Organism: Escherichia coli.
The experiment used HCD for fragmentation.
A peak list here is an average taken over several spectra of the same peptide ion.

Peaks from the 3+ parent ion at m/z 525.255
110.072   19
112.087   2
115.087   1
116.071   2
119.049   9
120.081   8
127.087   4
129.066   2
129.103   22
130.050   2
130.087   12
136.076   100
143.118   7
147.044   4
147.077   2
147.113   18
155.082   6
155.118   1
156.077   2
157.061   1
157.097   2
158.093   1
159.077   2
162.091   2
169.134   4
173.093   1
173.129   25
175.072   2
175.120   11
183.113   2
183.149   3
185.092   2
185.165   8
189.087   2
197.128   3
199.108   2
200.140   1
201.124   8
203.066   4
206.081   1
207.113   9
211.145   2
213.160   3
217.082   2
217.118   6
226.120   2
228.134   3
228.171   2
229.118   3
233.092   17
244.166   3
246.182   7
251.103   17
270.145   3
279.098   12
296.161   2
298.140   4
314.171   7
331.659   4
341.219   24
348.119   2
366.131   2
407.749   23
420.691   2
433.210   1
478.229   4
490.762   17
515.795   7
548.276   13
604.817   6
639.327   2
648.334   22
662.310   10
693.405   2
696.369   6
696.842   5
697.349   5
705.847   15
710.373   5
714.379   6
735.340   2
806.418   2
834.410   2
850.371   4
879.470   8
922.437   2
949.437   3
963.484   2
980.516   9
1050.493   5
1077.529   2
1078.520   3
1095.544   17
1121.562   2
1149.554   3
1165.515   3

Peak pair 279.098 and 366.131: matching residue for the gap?
Between the peaks lies a gap of 87.033, matching serine (S), for which the residue mass is 87.032.

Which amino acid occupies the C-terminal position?
K, lysine.

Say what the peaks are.
  112.087 imm R-NH3
  129.103 y1-H2O
  130.087 y1-NH3
  136.076 imm Y
  147.113 y1
  159.077 int. TG
  173.129 int. SI-CO
  175.072 int. DS-CO
  183.113 int. SI-H2O
  189.087 int. DT-CO
  200.140 int. QV-CO
  201.124 int. SI
  203.066 int. DS
  217.082 int. DT
  228.134 int. QV
  228.171 y2-H2O
  229.118 int. ID
  246.182 y2
  251.103 a2
  279.098 b2
  348.119 b3-H2O
  366.131 b3
  490.762 y8²⁺
  548.276 y9²⁺
  604.817 y10²⁺
  639.327 y11-H2O²⁺
  648.334 y11²⁺
  693.405 y5
  696.842 y12-H2O²⁺
  697.349 y12-H2O²⁺+i
  705.847 y12²⁺
  879.470 y7
  963.484 y8-NH3
  980.516 y8
  1077.529 y9-H2O
  1078.520 y9-NH3
  1095.544 y9

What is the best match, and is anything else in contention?
  YDSIDTGERYQVK (99%)

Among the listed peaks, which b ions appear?
b2 and b3.

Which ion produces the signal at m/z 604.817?
The peak at m/z 604.817 is y10²⁺: the last 10 residues (IDTGERYQVK), charge 2+.

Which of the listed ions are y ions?
y1, y2, y5, y7, y8, y9, y10, y11 and y12.

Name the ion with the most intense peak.
The ion observed at m/z 136.076 is imm Y. It represents the immonium ion of tyrosine.